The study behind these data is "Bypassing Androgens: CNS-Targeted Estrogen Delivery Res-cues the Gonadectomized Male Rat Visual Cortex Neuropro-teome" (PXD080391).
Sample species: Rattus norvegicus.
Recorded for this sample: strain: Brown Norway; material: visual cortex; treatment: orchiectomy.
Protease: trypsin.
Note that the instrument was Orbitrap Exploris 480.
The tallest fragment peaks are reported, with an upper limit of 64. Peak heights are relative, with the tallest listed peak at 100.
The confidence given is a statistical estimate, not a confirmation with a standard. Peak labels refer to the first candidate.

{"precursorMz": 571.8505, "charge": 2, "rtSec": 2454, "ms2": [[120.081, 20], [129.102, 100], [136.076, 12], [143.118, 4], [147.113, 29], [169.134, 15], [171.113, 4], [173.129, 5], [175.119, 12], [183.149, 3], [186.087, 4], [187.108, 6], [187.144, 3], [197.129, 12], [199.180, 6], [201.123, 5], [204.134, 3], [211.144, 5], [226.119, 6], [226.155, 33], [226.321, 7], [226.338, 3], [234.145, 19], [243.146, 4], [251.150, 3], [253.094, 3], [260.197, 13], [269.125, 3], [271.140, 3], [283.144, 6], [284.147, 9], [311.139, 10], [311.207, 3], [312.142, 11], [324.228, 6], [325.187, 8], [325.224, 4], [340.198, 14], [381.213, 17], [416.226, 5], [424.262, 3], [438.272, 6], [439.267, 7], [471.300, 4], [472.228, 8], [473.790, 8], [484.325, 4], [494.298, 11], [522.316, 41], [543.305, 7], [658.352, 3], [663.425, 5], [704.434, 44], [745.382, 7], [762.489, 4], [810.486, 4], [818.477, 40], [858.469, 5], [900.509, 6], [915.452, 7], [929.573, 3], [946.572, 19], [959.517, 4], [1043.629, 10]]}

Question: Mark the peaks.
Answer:
- y1+, 147.11
- y2+, 234.15
- y3+, 381.21
- y4+, 494.30
- y6+, 704.43
- y7+, 818.48
- y8+, 946.57
- y8++, 473.79
- y9+, 1043.63
- y9++, 522.32
- b2+, 197.13
- b3+, 325.22
- b4+, 439.27
- b7+, 762.49
- y1-H2O+, 129.10
- a2+, 169.13
- int PI-CO, 183.15
- int PI, 211.14
- int PK, 226.16
- int KN, 243.15
- int PII, 324.23
- int NPI, 325.19
- int PKN, 340.20
- int NPII, 438.27
- int PIIF, 471.30
- immonium F, 120.08

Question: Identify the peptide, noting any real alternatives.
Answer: VPKNPIIFSK [confident]

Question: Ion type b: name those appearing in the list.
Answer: b2, b3, b4 and b7.

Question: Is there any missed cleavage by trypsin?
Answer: The count is 1, after K3.

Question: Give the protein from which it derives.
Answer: Oxaloacetate tautomerase Fahd2a, mitochondrial (Fahd2a, B2RYW9), residues 126 to 135.